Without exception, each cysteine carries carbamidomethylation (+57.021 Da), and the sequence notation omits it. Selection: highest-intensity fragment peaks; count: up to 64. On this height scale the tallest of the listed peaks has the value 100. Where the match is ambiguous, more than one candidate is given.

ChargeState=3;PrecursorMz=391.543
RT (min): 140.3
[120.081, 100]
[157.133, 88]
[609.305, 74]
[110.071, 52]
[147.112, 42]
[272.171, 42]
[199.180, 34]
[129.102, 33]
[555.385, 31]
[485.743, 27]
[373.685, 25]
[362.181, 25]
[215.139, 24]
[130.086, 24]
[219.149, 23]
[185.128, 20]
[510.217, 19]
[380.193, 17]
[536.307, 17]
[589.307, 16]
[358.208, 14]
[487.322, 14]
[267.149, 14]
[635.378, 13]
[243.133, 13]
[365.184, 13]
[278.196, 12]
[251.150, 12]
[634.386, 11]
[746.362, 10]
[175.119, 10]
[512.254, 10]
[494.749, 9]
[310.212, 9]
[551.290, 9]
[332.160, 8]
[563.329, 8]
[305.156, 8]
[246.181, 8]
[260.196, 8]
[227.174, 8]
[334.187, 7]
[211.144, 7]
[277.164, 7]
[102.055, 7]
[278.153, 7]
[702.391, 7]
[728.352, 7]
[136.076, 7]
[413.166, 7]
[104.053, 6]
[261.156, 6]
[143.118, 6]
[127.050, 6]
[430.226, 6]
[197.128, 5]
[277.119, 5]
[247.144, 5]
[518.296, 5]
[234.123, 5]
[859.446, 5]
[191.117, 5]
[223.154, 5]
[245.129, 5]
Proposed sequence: ALELHPFSMK (prob. 99%)
PTMs: none; Molecular formula: C54H85N13O14S; Monoisotopic mass: 1171.6060 Da; Explained intensity: 63%; Cleavages seen: 9 of 9; Protein match: Sperm-associated antigen 1 (SPAG1, Q07617); Precursor neutral mass: 1171.607 Da
Interpreted peaks:
* 102.06 = immonium E
* 104.05 = immonium M
* 110.07 = immonium H
* 120.08 = immonium F
* 129.10 = y1-H2O
* 130.09 = y1-NH3
* 147.11 = y1
* 157.13 = a2
* 185.13 = b2
* 215.14 = int LE-CO
* 223.15 = int LH-CO
* 243.13 = int LE
* 245.13 = int PF
* 251.15 = int LH
* 278.15 = y2
* 305.16 = y5^2
* 332.16 = int PFS
* 362.18 = int ELH-H2O
* 365.18 = y3
* 373.69 = y6^2
* 380.19 = int ELH
* 430.23 = y7^2
* 485.74 = y8-H2O^2
* 494.75 = y8^2
* 512.25 = y4
* 551.29 = y9^2
* 609.31 = y5
* 728.35 = y6-H2O
* 746.36 = y6
* 859.45 = y7

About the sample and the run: The sample was sourced from Homo sapiens. Sample details: material: cell line; strain: 59M. Digestion enzyme: trypsin. Precursor fragmentation: HCD.